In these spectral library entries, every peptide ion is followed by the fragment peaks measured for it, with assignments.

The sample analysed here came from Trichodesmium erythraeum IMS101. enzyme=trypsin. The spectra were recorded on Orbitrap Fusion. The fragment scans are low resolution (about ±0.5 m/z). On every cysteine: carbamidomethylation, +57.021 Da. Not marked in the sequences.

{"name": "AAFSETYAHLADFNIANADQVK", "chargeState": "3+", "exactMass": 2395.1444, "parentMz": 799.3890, "mzs": [136.04, 143.07, 187.13, 200.15, 217.03, 235.05, 246.18, 276.15, 288.17, 300.14, 318.13, 341.18, 356.22, 357.14, 372.08, 374.18, 429.19, 489.20, 500.24, 558.33, 560.26, 561.23, 564.19, 584.26, 586.27, 595.14, 599.30, 631.24, 657.27, 663.16, 671.25, 674.29, 675.27, 676.41, 689.33, 699.25, 715.27, 728.30, 745.31, 746.35, 747.33, 759.85, 769.36, 792.15, 793.51, 802.99, 858.43, 859.36, 886.38, 887.37, 972.51, 989.42, 1033.42, 1054.43, 1119.54, 1120.50, 1135.49, 1136.44, 1162.51, 1235.47, 1278.46, 1306.52, 1419.64, 1539.59], "intensities": [1516, 1791, 1457, 1355, 1737, 2425, 1080, 1349, 1257, 1329, 1775, 1413, 1866, 1926, 1316, 2439, 1662, 1815, 1219, 1109, 2433, 1328, 1282, 1246, 1335, 1185, 1267, 1121, 1775, 1136, 1131, 4336, 1981, 1308, 1203, 1130, 1143, 1611, 9999, 4040, 1572, 1141, 1164, 1842, 1864, 1792, 2683, 1680, 2257, 1244, 1798, 1249, 1439, 1097, 1249, 1178, 1261, 1384, 1327, 1089, 1462, 2019, 1306, 1495], "label": ["imm Y", "b2", "", "", "", "", "y2", "", "", "", "", "", "y3-H2O", "y3-NH3", "", "y3", "", "y4", "", "", "y5", "", "", "", "", "", "", "", "y6-NH3", "", "", "y6", "y6 iso1", "", "", "", "", "y7-NH3", "y7", "y7 iso1", "", "", "", "", "prec-H2O³⁺", "", "y8", "y8 iso1", "y16-H2O²⁺", "", "y9", "", "", "y19²⁺", "y10", "", "", "", "b11", "", "", "", "", ""]}
Estimated confidence: 99%

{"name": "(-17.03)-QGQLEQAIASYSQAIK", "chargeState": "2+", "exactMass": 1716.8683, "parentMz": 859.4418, "mzs": [136.04, 159.10, 175.06, 183.09, 185.11, 200.07, 243.18, 268.14, 297.07, 298.14, 365.17, 371.18, 372.21, 383.17, 397.10, 410.17, 411.26, 429.20, 450.13, 459.15, 470.11, 471.28, 512.27, 539.20, 546.28, 547.21, 572.26, 586.27, 592.25, 593.58, 613.24, 615.37, 620.30, 622.09, 637.19, 650.24, 693.36, 703.30, 709.21, 738.31, 739.27, 758.91, 786.98, 796.34, 833.37, 849.35, 867.42, 868.42, 869.52, 882.40, 890.08, 893.83, 901.22, 913.46, 932.21, 961.30, 962.37, 980.45, 992.32, 1015.90, 1051.44, 1052.50, 1162.62, 1163.63], "intensities": [2146, 2390, 1944, 2220, 1841, 2191, 2391, 2729, 9999, 3210, 2236, 2878, 2678, 1819, 2392, 4267, 2329, 2339, 1848, 2566, 2335, 1844, 1778, 4309, 2739, 2605, 3103, 2190, 1848, 2842, 1820, 4240, 1743, 2834, 2597, 1756, 1905, 2033, 2058, 5839, 5073, 2197, 6254, 2169, 1883, 2147, 3679, 2246, 2197, 5927, 7021, 2182, 4084, 1795, 4118, 1864, 5009, 1997, 1804, 1763, 2636, 2861, 2438, 1966], "label": ["imm Y", "", "", "", "", "", "y2-NH3", "", "b3", "", "", "", "", "", "", "b4", "", "", "", "y4", "", "", "", "b5", "y5", "", "", "", "", "", "", "", "", "", "", "b6-NH3", "", "", "y6", "b7", "", "", "", "y7", "b8-H2O", "", "y8", "y8 iso1", "", "", "", "", "", "", "", "", "", "y9", "", "", "y10", "", "y11-NH3", "y11-NH3 iso1"]}
Estimated confidence: 99%